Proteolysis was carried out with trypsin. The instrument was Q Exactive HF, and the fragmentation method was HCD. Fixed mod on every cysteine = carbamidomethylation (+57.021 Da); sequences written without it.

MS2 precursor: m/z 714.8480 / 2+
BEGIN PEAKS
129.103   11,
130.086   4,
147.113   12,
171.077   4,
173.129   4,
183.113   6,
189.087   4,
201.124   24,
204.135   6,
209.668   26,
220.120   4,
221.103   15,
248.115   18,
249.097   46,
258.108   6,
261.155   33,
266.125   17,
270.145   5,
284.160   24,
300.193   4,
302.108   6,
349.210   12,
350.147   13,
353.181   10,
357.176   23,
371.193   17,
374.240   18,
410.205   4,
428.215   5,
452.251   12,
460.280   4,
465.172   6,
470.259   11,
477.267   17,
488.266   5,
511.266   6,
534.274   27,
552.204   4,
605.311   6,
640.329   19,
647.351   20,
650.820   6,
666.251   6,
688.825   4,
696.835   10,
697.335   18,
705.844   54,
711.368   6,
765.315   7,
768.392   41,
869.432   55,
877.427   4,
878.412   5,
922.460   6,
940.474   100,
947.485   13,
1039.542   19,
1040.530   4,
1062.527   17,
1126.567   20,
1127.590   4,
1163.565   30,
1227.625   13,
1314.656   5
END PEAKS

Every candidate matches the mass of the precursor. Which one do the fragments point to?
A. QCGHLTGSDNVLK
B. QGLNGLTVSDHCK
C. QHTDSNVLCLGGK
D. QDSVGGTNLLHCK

C, that is, QHTDSNVLCLGGK. Matched b and y fragment ions: 2 for A, 2 for B, 11 for C and 2 for D.

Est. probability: 99%
Assignments: 129.103 (y1-H2O), 130.086 (y1-NH3), 147.113 (y1), 204.135 (y2), 248.115 (b2-H2O), 249.097 (b2-NH3), 261.155 (y3), 266.125 (b2), 350.147 (b3-NH3), 374.240 (y4), 465.172 (b4-NH3), 534.274 (y5), 552.204 (b5-NH3), 647.351 (y6), 650.820 (y12^2), 666.251 (b6-NH3), 705.844 (prec-H2O^2), 765.315 (b7-NH3), 877.427 (b8-H2O), 878.412 (b8-NH3), 947.485 (y9), 1062.527 (y10), 1163.565 (y11)